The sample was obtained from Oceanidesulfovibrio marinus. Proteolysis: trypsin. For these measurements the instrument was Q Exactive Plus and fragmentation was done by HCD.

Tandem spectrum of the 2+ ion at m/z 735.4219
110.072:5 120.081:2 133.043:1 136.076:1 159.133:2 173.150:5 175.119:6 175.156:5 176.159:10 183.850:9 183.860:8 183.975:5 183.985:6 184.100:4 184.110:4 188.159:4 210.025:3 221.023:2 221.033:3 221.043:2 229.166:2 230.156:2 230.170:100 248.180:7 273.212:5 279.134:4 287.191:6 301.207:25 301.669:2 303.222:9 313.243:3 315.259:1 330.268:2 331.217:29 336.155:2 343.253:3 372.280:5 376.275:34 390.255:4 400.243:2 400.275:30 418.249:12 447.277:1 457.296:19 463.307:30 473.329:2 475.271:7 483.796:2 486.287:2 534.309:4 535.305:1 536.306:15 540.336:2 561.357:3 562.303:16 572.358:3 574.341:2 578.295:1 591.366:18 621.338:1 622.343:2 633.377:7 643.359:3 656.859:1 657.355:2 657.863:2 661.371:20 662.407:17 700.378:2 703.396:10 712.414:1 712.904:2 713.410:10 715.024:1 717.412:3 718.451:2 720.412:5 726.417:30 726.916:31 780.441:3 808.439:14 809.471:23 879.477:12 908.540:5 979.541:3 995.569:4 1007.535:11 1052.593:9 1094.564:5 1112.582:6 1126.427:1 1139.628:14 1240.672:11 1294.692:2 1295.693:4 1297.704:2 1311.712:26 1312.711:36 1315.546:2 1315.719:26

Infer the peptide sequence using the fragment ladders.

The precursor's neutral mass is 1468.829 Da, given m/z 735.4219 and charge 2+.

Stepping through the y ions from the C-terminus, beginning from water plus a proton (19.018):
y1 376.275: +357.257 = K(+229.16)
y2 463.307: +87.032 = S
y3 591.366: +128.059 = Q
y4 662.407: +71.041 = A
y5 809.471: +147.064 = F
y6 908.540: +99.069 = V
y7 995.569: +87.029 = S
y8 1052.593: +57.024 = G
y9 1139.628: +87.035 = S
The whole peptide (MH+) lies 330.21 above the last y ion, matching T with the terminal +229.16

b ladder from the N-terminus, baseline proton = 1.007:
b1 331.217: +330.210 = T with the terminal +229.16
b2 418.249: +87.032 = S
b3 475.271: +57.022 = G
b4 562.303: +87.032 = S
b5 661.371: +99.068 = V
b6 808.439: +147.068 = F
b7 879.477: +71.038 = A
b8 1007.535: +128.058 = Q
b9 1094.564: +87.029 = S
Gap between the last b ion and the whole peptide (MH+, less water): 357.26 = K(+229.16)

It matches (+229.16)-TSGSVFAQSK(+229.16), which is 1468.829 Da by calculation.

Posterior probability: 99%
Fragment assignments:
- 376.275: y1
- 463.307: y2
- 591.366: y3
- 662.407: y4
- 809.471: y5
- 908.540: y6
- 995.569: y7
- 1052.593: y8
- 1139.628: y9
- 331.217: b1
- 418.249: b2
- 475.271: b3
- 562.303: b4
- 661.371: b5
- 808.439: b6
- 879.477: b7
- 1007.535: b8
- 1094.564: b9
- 574.341: y3-17
- 400.243: b2-18
- 643.359: b5-18
- 303.222: a1
- 390.255: a2
- 447.277: a3
- 534.309: a4
- 633.377: a5
- 780.441: a6
- 979.541: a8
- 726.417: precursor-18^2
- 120.081: F immonium
- 230.170: cleaved tag
- 726.916: precursor-18^2 M+1